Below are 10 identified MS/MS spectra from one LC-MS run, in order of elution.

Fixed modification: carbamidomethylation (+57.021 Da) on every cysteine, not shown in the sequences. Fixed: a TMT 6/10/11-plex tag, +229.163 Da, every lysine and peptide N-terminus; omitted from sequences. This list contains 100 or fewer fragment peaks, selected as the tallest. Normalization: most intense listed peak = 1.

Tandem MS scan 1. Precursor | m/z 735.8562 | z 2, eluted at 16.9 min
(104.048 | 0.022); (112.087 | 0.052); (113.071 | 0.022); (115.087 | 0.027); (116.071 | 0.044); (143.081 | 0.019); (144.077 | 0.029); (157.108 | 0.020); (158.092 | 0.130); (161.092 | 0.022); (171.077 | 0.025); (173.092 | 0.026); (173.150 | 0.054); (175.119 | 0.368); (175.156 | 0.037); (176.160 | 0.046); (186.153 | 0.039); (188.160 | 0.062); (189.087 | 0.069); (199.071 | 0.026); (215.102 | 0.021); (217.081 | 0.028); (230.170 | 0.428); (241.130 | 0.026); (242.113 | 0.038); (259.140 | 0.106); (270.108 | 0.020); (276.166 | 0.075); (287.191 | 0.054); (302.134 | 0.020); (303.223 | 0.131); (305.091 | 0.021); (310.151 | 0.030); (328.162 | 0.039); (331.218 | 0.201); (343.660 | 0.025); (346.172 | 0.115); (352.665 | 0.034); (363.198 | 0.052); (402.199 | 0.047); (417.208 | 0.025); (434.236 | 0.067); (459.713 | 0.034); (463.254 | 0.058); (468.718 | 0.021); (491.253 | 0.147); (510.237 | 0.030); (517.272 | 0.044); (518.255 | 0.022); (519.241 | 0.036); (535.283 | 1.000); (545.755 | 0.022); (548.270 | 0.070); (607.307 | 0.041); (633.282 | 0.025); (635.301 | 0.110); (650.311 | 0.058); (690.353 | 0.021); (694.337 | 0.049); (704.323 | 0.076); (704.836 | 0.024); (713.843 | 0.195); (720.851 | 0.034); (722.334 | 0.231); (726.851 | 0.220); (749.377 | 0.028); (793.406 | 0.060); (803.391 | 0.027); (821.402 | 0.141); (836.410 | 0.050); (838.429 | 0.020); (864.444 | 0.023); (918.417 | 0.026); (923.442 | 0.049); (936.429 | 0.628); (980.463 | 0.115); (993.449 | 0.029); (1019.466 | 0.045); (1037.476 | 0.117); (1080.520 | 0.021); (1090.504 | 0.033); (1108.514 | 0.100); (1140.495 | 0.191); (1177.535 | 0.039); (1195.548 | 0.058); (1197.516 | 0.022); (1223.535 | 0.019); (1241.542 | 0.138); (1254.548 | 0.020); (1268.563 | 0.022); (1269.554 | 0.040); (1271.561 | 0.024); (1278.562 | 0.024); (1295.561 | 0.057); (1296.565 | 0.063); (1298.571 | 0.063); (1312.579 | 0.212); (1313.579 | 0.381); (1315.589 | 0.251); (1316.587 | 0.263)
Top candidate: TCGSSVDTASTR - almost certain, 99%
Formula: C54[13C]4H100N17[15N]O24S
Bonds covered: 11 of 11
Matched peaks:
112.087,R-NH3 immonium
157.108,y1-H2O
158.092,y1-NH3
161.092,int(ST-CO)
171.077,int(ST-H2O)
173.092,int(TA)
175.119,y1
189.087,int(ST)
199.071,int(DT-H2O)
215.102,int(VD)
217.081,int(DT)
230.170,tag ion
259.140,y2-NH3
276.166,y2
302.134,int(SVD)
303.223,a1
305.091,int(CGS)
331.218,b1
346.172,y3-NH3
363.198,y3
417.208,y4-NH3
434.236,y4
463.254,a2
491.253,b2
517.272,y5-H2O
518.255,y5-NH3
535.283,y5
548.270,b3
607.307,a4
633.282,y6-NH3
635.301,b4
650.311,y6
694.337,a5
704.323,b5-H2O
722.334,b5
726.851,precursor-H2O^2
749.377,y7
793.406,a6
803.391,b6-H2O
821.402,b6
836.410,y8
918.417,b7-H2O
923.442,y9
936.429,b7
980.463,y10
1019.466,b8-H2O
1037.476,b8
1080.520,a9
1090.504,b9-H2O
1108.514,b9
1140.495,y11
1177.535,b10-H2O
1195.548,b10

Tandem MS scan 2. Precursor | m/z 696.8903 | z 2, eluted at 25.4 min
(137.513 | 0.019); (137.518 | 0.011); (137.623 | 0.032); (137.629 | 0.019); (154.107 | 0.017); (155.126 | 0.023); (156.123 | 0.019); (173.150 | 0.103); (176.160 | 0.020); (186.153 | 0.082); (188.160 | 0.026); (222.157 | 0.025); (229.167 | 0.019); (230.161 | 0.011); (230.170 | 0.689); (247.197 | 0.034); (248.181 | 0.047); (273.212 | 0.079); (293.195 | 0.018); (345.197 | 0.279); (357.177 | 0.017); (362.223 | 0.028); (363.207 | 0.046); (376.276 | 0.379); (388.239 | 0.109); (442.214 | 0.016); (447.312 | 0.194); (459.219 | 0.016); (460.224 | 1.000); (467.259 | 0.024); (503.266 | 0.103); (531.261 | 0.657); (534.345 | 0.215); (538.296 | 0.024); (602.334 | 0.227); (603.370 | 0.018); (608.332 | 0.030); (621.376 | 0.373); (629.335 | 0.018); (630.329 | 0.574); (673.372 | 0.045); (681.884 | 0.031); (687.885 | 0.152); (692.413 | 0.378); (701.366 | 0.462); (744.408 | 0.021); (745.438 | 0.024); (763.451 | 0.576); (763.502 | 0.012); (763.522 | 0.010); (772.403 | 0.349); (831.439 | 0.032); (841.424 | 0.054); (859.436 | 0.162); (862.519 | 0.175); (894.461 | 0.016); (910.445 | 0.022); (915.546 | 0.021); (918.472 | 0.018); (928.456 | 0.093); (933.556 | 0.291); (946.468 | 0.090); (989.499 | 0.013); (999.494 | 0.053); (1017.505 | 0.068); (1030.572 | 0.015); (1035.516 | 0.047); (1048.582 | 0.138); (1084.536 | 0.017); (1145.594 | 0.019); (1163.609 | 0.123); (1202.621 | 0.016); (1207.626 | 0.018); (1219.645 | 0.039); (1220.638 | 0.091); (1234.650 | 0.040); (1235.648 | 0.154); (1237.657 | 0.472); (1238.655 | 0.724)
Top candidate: DDAVAASSAK - almost certain, 99%
Formula: C53[13C]8H103N13[15N]2O21
Bonds covered: 9 of 9
Matched peaks:
230.170,tag ion
345.197,b1
357.177,int(DAVA)
376.276,y1
442.214,b2-H2O
447.312,y2
460.224,b2
503.266,a3
531.261,b3
534.345,y3
602.334,a4
603.370,y4-H2O
621.376,y4
630.329,b4
673.372,a5
687.885,precursor-H2O^2
692.413,y5
701.366,b5
744.408,a6
745.438,y6-H2O
763.451,y6
772.403,b6
831.439,a7
841.424,b7-H2O
859.436,b7
862.519,y7
915.546,y8-H2O
918.472,a8
928.456,b8-H2O
933.556,y8
946.468,b8
999.494,b9-H2O
1017.505,b9
1030.572,y9-H2O
1048.582,y9

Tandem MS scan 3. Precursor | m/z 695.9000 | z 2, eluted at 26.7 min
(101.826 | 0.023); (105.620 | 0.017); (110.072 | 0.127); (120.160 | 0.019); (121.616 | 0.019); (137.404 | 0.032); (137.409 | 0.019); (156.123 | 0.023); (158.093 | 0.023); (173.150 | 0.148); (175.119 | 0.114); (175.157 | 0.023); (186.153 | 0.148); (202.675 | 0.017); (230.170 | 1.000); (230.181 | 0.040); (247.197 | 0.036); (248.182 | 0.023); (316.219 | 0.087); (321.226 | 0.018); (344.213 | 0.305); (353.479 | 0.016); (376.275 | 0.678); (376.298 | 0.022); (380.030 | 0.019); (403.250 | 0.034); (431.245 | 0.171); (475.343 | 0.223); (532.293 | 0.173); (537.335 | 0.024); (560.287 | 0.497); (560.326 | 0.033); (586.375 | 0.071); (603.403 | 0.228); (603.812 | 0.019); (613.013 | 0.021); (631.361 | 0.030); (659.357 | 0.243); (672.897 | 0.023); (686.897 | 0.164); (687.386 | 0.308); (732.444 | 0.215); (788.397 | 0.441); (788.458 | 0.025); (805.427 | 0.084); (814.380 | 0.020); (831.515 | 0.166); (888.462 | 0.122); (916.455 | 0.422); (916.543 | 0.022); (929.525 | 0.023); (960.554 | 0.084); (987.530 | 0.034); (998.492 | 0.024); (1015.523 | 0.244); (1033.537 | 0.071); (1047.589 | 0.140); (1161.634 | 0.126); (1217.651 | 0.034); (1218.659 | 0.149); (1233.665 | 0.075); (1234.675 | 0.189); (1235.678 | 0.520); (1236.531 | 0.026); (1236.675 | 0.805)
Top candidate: NSEVEQVK - almost certain, 99%
Formula: C54[13C]8H105N13[15N]2O20
Bonds covered: 7 of 7
Matched peaks:
230.170,tag ion
316.219,a1
344.213,b1
376.275,y1
403.250,a2
431.245,b2
475.343,y2
532.293,a3
560.287,b3
586.375,y3-NH3
603.403,y3
631.361,a4
659.357,b4
686.897,precursor-H2O^2
687.386,precursor-NH3^2
732.444,y4
788.397,b5
831.515,y5
888.462,a6
916.455,b6
960.554,y6
987.530,a7
998.492,b7-NH3
1015.523,b7
1047.589,y7

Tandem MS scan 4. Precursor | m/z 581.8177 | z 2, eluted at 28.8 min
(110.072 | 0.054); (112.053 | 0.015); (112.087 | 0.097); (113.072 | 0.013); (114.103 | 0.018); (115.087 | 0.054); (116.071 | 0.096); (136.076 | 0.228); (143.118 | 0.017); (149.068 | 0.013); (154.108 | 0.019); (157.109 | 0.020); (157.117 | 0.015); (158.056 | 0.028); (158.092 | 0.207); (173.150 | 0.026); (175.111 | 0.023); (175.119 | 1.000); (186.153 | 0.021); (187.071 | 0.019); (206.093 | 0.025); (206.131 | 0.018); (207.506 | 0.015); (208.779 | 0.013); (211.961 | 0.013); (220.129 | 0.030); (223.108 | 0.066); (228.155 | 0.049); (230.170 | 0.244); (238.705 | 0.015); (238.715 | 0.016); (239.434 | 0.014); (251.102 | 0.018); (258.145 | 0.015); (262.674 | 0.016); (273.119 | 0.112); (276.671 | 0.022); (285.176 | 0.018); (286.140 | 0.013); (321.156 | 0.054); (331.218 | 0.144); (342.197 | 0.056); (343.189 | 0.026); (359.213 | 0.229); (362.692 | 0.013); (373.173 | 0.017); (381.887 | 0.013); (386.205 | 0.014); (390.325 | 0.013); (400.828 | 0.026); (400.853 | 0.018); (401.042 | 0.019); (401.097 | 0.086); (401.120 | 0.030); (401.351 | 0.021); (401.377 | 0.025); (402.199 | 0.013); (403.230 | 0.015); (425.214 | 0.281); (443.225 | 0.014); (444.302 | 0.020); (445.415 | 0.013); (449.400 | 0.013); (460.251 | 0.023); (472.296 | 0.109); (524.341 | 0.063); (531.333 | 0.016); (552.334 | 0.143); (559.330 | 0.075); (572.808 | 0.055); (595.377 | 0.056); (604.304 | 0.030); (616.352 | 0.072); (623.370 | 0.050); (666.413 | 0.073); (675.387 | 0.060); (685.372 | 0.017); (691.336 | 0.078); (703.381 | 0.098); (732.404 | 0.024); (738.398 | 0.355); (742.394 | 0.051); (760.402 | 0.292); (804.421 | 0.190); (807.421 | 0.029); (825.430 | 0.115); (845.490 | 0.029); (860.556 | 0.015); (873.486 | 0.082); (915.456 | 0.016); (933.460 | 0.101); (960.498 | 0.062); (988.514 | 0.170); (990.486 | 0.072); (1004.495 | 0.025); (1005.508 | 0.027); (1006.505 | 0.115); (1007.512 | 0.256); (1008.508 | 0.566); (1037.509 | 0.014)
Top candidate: ELSGSGLDR - almost certain, 99%
Formula: C45[13C]4H84N13[15N]O18
Bonds covered: 8 of 8
Matched peaks:
112.087,R-NH3 immonium
157.109,y1-H2O
158.092,y1-NH3
175.119,y1
230.170,tag ion
258.145,int(LSG)
273.119,y2-NH3
286.140,int(GLD)
331.218,a1
359.213,b1
373.173,int(SGLD)
386.205,y3-NH3
403.230,y3
443.225,y4-NH3
444.302,a2
460.251,y4
472.296,b2
531.333,a3
559.330,b3
572.808,precursor-H2O^2
604.304,y6
616.352,b4
675.387,a5
685.372,b5-H2O
691.336,y7
703.381,b5
732.404,a6
742.394,b6-H2O
760.402,b6
804.421,y8
845.490,a7
873.486,b7
988.514,b8

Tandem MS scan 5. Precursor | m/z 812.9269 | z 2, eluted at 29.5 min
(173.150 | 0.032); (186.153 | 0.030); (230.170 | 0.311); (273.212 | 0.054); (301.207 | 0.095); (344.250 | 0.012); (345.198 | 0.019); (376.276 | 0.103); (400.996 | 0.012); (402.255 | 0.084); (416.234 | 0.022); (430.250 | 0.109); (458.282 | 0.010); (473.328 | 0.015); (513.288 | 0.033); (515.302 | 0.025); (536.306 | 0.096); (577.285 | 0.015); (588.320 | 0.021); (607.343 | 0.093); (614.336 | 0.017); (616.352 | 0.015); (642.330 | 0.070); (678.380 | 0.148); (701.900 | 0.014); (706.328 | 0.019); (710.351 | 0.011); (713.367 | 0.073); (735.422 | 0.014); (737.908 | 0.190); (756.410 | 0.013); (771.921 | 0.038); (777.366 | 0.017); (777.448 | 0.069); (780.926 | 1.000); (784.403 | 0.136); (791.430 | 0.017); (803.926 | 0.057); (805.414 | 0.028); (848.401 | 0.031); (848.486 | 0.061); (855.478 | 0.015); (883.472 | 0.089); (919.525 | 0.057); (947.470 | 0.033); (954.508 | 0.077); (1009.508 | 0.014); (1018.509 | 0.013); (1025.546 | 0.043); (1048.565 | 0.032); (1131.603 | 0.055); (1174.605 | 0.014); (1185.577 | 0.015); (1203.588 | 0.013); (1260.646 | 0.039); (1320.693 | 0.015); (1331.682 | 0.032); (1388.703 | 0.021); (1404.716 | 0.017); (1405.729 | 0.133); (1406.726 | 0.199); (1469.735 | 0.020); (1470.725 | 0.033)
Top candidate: AEM(+15.99)EAAVAACK - almost certain, 99%
Formula: C62[13C]8H119N15[15N]2O22S2
Bonds covered: 10 of 10
Matched peaks:
230.170,tag ion
273.212,a1
301.207,b1
376.276,y1
402.255,a2
416.234,y6-NH3^2
430.250,b2
513.288,b3-CH4SO
536.306,y2
577.285,b3
607.343,y3
642.330,b4-CH4SO
678.380,y4
706.328,b4
713.367,b5-CH4SO
777.366,b5
777.448,y5
780.926,precursor-CH4SO^2
784.403,b6-CH4SO
803.926,precursor-H2O^2
848.401,b6
848.486,y6
883.472,b7-CH4SO
919.525,y7
947.470,b7
954.508,b8-CH4SO
1018.509,b8
1025.546,b9-CH4SO
1048.565,y8
1131.603,y9-CH4SO
1185.577,b10-CH4SO
1260.646,y10-CH4SO

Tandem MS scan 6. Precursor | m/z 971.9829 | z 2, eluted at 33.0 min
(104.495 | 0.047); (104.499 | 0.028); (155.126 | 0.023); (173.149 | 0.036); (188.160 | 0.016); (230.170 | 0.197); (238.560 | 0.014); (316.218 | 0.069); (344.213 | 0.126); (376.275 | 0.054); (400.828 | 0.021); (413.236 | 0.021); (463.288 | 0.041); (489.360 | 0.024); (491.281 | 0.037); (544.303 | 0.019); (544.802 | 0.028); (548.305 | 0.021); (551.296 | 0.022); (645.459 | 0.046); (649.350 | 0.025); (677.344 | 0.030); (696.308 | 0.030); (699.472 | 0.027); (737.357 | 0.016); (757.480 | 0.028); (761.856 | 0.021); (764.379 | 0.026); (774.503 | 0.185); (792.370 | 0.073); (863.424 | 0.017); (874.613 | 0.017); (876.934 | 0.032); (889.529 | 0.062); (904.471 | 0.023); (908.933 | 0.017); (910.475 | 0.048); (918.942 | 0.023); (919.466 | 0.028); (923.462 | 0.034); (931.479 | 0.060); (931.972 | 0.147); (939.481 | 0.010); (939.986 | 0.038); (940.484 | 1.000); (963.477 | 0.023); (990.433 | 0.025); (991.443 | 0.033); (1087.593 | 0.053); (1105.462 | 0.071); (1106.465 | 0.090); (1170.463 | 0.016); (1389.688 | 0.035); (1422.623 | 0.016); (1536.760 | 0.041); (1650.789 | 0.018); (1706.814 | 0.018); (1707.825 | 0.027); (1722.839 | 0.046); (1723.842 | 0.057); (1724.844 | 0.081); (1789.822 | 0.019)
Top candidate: NFGEDM(+15.99)DDERLK - almost certain, 99%
Formula: C76[13C]8H133N19[15N]2O29S
Bonds covered: 10 of 11
Matched peaks:
230.170,tag ion
316.218,a1
344.213,b1
376.275,y1
463.288,a2
489.360,y2
491.281,b2
548.305,b3
645.459,y3
649.350,a4
677.344,b4
757.480,y4-NH3
764.379,a5
774.503,y4
792.370,b5
889.529,y5
939.986,precursor-CH4SO^2
963.477,precursor-NH3^2
990.433,b7-CH4SO
1087.593,y7-CH4SO
1105.462,b8-CH4SO
1106.465,b8-CH4SO M+1

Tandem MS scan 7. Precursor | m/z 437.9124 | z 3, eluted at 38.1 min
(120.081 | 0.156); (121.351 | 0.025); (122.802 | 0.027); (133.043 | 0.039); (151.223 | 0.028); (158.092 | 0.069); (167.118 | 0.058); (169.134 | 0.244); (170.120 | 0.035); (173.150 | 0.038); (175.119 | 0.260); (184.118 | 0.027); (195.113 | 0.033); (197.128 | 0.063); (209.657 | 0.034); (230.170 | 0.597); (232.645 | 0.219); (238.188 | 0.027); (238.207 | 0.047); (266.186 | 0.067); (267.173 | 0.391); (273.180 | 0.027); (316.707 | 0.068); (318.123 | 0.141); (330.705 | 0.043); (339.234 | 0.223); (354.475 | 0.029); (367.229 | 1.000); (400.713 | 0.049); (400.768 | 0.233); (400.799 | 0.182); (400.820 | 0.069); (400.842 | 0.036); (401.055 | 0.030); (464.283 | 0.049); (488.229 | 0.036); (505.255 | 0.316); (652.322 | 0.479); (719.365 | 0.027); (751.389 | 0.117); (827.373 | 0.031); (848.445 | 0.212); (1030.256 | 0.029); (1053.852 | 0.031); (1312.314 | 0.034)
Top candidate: HPPVFGLCR - almost certain, 99%
Formula: C57[13C]4H95N16[15N]O13S
Bonds covered: 6 of 8
Matched peaks:
120.081,F immonium
133.043,C(cam) immonium
158.092,y1-NH3
167.118,int(PP-CO)
169.134,int(PV-CO)
175.119,y1
184.118,b1^2
195.113,int(PP)
197.128,int(PV)
230.170,tag ion
232.645,b2^2
318.123,y2-NH3
330.705,b4^2
339.234,a1
367.229,b1
464.283,b2
488.229,y4-NH3
505.255,y4
652.322,y5
751.389,y6
848.445,y7

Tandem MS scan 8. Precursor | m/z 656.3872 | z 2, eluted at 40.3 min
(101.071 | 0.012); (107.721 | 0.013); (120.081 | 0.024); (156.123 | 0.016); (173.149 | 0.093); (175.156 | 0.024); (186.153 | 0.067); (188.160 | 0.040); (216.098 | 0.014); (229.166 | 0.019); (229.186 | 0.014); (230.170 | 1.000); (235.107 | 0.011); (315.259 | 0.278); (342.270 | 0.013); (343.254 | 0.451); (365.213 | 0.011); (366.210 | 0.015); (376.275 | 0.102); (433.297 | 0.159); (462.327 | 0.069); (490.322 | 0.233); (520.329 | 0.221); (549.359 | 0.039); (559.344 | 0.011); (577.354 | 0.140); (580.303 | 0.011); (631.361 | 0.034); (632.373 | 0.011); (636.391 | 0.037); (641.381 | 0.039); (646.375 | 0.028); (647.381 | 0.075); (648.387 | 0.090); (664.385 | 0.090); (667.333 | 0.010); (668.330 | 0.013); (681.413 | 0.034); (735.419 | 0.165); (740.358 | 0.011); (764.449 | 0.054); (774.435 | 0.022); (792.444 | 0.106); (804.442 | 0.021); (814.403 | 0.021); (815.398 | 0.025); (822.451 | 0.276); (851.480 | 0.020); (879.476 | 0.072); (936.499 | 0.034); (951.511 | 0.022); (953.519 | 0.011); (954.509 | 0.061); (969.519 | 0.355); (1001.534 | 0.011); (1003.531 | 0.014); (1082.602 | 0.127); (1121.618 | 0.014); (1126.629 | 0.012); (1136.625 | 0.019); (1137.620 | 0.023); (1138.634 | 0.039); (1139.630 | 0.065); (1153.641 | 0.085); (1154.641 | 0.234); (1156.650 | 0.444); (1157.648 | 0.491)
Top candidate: LFSSQSGK - almost certain, 99%
Formula: C53[13C]8H100N12[15N]2O17
Bonds covered: 7 of 7
Matched peaks:
101.071,Q immonium
120.081,F immonium
216.098,int(SQ)
230.170,tag ion
235.107,int(FS)
315.259,a1
343.254,b1
376.275,y1
433.297,y2
462.327,a2
490.322,b2
520.329,y3
549.359,a3
559.344,b3-H2O
577.354,b3
631.361,y4-NH3
636.391,a4
646.375,b4-H2O
647.381,precursor-H2O^2
648.387,y4
664.385,b4
735.419,y5
764.449,a5
774.435,b5-H2O
792.444,b5
804.442,y6-H2O
822.451,y6
851.480,a6
879.476,b6
936.499,b7
951.511,y7-H2O
969.519,y7

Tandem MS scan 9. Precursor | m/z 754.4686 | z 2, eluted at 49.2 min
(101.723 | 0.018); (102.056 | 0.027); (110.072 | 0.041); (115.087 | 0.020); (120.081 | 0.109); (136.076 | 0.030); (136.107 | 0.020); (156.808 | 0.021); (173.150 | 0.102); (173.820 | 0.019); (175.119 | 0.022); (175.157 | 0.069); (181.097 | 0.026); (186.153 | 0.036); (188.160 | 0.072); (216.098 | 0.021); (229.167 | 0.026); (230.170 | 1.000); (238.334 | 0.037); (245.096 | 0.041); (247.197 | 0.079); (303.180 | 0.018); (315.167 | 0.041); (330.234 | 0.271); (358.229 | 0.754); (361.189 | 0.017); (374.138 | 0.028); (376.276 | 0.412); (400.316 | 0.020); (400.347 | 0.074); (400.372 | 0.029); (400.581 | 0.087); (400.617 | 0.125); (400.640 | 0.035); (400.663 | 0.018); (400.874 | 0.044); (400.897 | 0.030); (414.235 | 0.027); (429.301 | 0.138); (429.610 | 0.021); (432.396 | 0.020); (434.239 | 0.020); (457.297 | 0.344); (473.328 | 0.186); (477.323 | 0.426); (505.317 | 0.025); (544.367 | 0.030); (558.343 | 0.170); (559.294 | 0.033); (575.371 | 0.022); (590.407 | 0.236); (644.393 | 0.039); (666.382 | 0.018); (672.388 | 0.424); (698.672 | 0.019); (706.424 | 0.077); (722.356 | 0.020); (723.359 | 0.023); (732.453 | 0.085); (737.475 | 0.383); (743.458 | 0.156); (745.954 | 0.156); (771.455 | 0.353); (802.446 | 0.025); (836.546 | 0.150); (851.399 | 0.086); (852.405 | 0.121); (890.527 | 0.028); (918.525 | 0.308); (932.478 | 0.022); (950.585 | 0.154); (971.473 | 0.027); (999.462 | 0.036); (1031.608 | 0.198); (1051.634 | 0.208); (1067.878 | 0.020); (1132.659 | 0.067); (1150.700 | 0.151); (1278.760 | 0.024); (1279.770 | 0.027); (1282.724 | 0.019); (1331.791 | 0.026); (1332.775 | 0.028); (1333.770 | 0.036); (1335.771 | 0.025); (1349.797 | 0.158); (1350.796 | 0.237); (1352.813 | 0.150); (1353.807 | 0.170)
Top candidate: QVTNVFITK - almost certain, 99%
Formula: C64[13C]8H120N14[15N]2O18
Bonds covered: 8 of 8
Matched peaks:
120.081,F immonium
216.098,int(TN)
230.170,tag ion
315.167,int(VTN)
330.234,a1
358.229,b1
361.189,int(NVF)
376.276,y1
414.235,int(VTNV)
429.301,a2
457.297,b2
477.323,y2
558.343,b3
590.407,y3
644.393,a4
672.388,b4
737.475,y4
743.458,a5
745.954,precursor-NH3^2
771.455,b5
836.546,y5
890.527,a6
918.525,b6
950.585,y6
1031.608,b7
1051.634,y7
1132.659,b8
1150.700,y8
Probable co-eluting peptide: AEEYEFLTPM(+15.99)EEAPK, 3+, precursor 753.38. Ions: y2 473.328, y3 544.367, b3 559.294, b4 722.356, y5 802.446, b5 851.399

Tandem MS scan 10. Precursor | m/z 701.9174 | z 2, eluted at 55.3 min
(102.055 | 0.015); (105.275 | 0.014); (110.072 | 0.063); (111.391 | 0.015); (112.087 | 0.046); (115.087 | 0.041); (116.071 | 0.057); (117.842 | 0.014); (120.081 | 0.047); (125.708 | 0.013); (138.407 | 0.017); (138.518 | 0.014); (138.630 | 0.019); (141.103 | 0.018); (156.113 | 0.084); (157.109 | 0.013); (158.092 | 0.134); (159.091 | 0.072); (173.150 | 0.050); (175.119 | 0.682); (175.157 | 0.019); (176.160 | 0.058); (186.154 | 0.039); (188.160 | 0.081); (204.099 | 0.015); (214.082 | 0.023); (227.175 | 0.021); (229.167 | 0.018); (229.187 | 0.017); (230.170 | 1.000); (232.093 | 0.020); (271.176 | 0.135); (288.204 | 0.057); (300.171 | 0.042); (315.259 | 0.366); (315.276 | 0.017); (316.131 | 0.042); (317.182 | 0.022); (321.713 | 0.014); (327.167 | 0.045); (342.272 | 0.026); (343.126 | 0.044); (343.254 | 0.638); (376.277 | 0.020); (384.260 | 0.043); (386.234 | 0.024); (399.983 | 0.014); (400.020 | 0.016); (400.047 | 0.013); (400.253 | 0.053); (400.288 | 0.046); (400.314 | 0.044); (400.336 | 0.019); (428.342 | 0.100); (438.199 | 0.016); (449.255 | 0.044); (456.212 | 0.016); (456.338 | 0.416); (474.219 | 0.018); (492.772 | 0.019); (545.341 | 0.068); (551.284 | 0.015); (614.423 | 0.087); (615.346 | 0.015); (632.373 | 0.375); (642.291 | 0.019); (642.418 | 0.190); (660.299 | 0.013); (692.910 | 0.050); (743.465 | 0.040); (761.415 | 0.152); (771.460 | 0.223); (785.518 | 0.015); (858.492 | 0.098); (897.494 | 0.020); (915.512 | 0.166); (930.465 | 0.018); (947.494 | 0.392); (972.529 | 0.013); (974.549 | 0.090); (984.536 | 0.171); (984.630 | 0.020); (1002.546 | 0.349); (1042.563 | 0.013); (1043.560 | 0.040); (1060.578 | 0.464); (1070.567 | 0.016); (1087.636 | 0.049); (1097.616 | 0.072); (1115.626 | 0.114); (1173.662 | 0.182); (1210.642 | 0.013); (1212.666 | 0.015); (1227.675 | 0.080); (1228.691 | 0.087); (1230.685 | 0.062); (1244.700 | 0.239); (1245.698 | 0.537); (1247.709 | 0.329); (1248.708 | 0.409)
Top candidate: LLWESGSLLR - almost certain, 99%
Formula: C62[13C]4H108N15[15N]O17
Bonds covered: 9 of 9
Matched peaks:
102.055,E immonium
112.087,R-NH3 immonium
157.109,y1-H2O
158.092,y1-NH3
159.091,W immonium
175.119,y1
214.082,int(SGS-H2O)
227.175,int(LL)
230.170,tag ion
232.093,int(SGS)
271.176,y2-NH3
288.204,y2
300.171,int(LW)
315.259,a1
316.131,int(WE)
343.254,b1
384.260,y3-NH3
428.342,a2
456.338,b2
545.341,y5
614.423,a3
615.346,y6-NH3
632.373,y6
642.418,b3
692.910,precursor-H2O^2
743.465,a4
761.415,y7
771.460,b4
858.492,b5
915.512,b6
930.465,y8-NH3
947.494,y8
974.549,a7
984.536,b7-H2O
1002.546,b7
1042.563,y9-H2O
1043.560,y9-NH3
1060.578,y9
1087.636,a8
1097.616,b8-H2O
1115.626,b8

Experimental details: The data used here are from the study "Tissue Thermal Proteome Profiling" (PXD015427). Sample source (organism): Rattus norvegicus. Thermal proteome profiling is applied to tissues from animals dosed with the histone deacetylase inhibitor panobinostat, and to whole blood, to map proteome-wide thermal stability and organ-specific target and off-target engagement. Samples heated across a temperature range are multiplexed with TMT10 labels, so each run holds several temperature points. enzyme=trypsin. Instrument: Q Exactive; fragmentation: HCD.